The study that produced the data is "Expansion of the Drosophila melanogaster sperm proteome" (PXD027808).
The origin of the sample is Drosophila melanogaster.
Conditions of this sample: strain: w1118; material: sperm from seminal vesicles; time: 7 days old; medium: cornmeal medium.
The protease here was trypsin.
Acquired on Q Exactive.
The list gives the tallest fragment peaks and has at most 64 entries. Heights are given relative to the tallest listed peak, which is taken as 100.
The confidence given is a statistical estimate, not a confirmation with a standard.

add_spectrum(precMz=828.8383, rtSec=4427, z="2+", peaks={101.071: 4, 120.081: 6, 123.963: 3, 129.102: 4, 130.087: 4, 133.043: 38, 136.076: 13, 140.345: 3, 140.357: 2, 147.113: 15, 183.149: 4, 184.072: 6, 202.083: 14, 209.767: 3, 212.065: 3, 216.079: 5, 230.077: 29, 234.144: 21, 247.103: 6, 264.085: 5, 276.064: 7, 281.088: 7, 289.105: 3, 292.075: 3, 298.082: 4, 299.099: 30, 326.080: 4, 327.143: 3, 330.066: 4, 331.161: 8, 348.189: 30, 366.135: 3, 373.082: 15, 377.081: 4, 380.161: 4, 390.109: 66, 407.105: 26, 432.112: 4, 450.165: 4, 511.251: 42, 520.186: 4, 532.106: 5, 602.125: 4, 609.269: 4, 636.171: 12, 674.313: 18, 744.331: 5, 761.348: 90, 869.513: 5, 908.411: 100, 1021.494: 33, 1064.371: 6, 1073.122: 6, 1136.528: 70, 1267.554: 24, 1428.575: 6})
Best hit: NDC[Carbamidomethyl]MDLFSYYNSK (prob. 0.99)
Calculated monoisotopic mass: 1655.6596 Da
Mass error: +1.5 ppm
Matched intensity: 83%
Bonds covered: 11 of 12
Protein match: Male fertility factor kl3 (kl-3, A8Y5B7)
Protein's organism: Drosophila melanogaster
Precursor neutral mass: 1655.662 Da
Residues whose order the peaks leave open: N1-D2
Peak assignments: immonium F (120.081) | y1-H2O (129.102) | y1-NH3 (130.087) | immonium C(cam) (133.043) | immonium Y (136.076) | y1 (147.113) | a2 (202.083) | b2-H2O (212.065) | b2 (230.077) | y2 (234.144) | int(C[Carbamidomethyl]M-CO) (264.085) | int(DC[Carbamidomethyl]) (276.064) | int(C[Carbamidomethyl]M) (292.075) | y3-NH3 (331.161) | y3 (348.189) | b3-NH3 (373.082) | b3 (390.109) | int(DC[Carbamidomethyl]M) (407.105) | y4 (511.251) | int(C[Carbamidomethyl]MDL) (520.186) | b5 (636.171) | y5 (674.313) | y6-NH3 (744.331) | y6 (761.348) | y7 (908.411) | y8 (1021.494) | y9 (1136.528) | y10 (1267.554)